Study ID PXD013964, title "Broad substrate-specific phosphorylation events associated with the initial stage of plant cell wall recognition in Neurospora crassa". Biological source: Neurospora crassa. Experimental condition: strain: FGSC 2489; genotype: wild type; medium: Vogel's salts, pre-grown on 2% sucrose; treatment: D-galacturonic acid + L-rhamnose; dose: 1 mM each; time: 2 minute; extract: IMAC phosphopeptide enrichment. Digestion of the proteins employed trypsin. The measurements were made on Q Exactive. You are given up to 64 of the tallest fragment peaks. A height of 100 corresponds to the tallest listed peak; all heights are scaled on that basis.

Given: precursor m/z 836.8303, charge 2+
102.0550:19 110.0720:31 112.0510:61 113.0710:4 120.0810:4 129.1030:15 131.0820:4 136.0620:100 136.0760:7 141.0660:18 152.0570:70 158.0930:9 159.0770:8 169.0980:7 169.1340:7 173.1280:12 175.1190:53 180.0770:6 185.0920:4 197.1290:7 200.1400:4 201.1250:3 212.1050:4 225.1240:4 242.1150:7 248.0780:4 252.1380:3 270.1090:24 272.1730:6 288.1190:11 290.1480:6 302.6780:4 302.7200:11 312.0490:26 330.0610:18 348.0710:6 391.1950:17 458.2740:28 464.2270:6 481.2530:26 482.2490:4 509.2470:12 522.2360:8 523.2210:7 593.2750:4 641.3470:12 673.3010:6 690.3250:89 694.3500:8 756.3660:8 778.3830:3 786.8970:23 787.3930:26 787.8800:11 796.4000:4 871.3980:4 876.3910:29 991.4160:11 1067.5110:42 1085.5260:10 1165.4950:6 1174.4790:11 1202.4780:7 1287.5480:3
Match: GTELS[Phospho]NDGEPAMTDR [firm, 99%]
Modifications: phosphorylation on S5 | Chemical formula: C62H102N19O31PS | Precursor error: +0.8 ppm | Intensity explained: 32% | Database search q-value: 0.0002 | Precursor neutral mass: 1671.646 Da | Order taken from the database: G1-T2, L4-N6, G8-E9
Fragment ions: y1 175.12, y2 290.15, y3 391.20, y4 522.24, y5 593.28, y6 690.33, y8 876.39, y9 991.42, b2 159.08, b3 288.12, y1-NH3 158.09, y6-NH3 673.30, y11-H3PO4 1174.48, b2-H2O 141.07, b3-H2O 270.11, a2 131.08, immonium E 102.06